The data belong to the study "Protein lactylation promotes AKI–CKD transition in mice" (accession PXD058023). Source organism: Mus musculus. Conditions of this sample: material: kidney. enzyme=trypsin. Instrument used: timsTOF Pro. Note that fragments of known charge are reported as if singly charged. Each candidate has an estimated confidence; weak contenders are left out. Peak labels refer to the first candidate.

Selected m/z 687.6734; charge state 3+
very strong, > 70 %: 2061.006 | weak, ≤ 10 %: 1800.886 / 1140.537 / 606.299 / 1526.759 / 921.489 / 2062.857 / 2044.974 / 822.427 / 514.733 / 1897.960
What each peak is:
| m/z | ion |
|---|---|
| 606.299 | y5 |
| 921.489 | y7 +TK[+86.0368] |
| 1800.886 | y15 |
| 1897.960 | y16 +P |
| 1140.537 | b10 |
| 1526.759 | b13 +TK[+86.0368]A |
| 2061.006 | precursor |
Candidates, best first:
  YPSENLHDAITK[+86.0368]AC[+57.0215]LSR - tentative, 40%
Precursor neutral mass: 2059.998 Da